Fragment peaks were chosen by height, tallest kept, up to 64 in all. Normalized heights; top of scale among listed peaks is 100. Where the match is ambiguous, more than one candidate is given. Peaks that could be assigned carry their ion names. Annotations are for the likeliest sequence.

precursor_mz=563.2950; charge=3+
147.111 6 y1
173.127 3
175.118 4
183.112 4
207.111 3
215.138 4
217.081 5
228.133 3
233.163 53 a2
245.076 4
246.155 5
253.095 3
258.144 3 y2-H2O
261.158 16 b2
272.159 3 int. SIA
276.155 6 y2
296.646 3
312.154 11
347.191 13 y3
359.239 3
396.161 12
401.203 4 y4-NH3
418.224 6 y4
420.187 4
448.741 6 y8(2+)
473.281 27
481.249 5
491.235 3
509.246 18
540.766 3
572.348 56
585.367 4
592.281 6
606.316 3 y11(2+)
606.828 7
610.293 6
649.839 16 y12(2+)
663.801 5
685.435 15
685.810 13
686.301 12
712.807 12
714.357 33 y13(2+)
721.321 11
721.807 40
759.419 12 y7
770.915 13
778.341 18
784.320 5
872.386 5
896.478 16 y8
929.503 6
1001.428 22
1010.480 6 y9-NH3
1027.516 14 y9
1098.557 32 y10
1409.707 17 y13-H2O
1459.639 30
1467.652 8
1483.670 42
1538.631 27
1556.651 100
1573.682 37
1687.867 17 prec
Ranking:
  FLESIAMHDIIAAEK - high
Modifications: none
Formula: C76H122N18O23S
Calculated monoisotopic mass: 1686.8651 Da
Mass error: -1.1 ppm
Share of listed intensity explained: 31%
Bonds covered: 11 of 14
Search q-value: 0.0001
Precursor neutral mass: 1686.863 Da

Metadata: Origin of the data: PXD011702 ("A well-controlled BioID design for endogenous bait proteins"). The sample was taken from Homo sapiens. The sample: strain: HCT116; material: cells; treatment: doxorubicin and biotin; dose: doxorubicin 1 µM; biotin 50 µM; time: 24 h; medium: McCoy's 5A with dialyzed FBS; extract: streptavidin enrichment of biotinylated proteins. Proteins were proteolysed with trypsin. Analysis was carried out on Q Exactive. Fragment m/z values are singly charged equivalents where a charge could be assigned, and as recorded otherwise.